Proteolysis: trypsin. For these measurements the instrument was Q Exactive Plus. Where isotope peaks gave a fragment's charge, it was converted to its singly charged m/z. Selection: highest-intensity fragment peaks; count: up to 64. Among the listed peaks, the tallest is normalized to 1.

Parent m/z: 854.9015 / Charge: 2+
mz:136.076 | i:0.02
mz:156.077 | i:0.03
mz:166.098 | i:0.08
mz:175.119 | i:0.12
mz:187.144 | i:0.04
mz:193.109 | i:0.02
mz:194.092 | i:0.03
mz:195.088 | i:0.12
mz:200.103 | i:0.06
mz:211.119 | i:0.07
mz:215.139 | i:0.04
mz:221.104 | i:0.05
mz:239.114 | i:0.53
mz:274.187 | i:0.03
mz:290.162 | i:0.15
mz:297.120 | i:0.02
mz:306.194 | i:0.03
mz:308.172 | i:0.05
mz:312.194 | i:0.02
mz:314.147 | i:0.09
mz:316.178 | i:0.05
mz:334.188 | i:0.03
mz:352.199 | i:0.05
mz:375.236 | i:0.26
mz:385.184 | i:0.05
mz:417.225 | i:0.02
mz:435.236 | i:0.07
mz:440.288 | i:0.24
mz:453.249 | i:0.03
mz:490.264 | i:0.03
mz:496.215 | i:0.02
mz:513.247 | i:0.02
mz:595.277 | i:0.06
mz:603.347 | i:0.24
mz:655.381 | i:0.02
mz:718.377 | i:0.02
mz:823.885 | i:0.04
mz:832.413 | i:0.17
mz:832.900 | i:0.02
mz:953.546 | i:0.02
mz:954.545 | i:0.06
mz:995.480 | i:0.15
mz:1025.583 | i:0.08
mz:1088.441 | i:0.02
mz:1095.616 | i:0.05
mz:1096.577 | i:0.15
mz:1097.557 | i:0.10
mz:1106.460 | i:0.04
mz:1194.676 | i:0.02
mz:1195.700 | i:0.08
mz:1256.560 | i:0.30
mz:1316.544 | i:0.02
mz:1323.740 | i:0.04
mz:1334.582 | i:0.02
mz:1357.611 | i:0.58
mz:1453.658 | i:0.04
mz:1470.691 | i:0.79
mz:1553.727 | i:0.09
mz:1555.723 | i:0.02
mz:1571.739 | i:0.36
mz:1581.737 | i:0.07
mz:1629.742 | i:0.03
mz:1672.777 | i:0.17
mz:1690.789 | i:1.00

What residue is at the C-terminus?
That is arginine (R).

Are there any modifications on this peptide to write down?
Yes. Reportable: carbamidomethylation on C5.

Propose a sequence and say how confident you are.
{"HTLTC[Carbamidomethyl]TYNDLDTVR": "99%"}

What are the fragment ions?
{"y1": 175.119, "y2": 274.187, "y3": 375.236, "y4": 490.264, "y5": 603.347, "y6": 718.377, "y7": 832.413, "y8": 995.480, "y10": 1256.560, "y11": 1357.611, "y12": 1470.691, "y13": 1571.739, "b2": 239.114, "b3": 352.199, "b4": 453.249, "b8²⁺": 496.215, "b9": 1106.460, "b11": 1334.582, "y12-NH3": 1453.658, "y13-H2O": 1553.727, "b2-H2O": 221.104, "b3-H2O": 334.188, "b4-H2O": 435.236, "b9-H2O": 1088.441, "a2": 211.119, "internal TL-CO": 187.144, "internal TL": 215.139, "imm Y": 136.076}

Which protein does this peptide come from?
Glutamate-1-semialdehyde 2,1-aminomutase (hemL, A0A4Q2EBH2), residues 175 to 188.

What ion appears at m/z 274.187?
That's y2 at m/z 274.187, in other words the last 2 residues (VR), charge 1+.

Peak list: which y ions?
y1, y2, y3, y4, y5, y6, y7, y8, y10, y11, y12 and y13.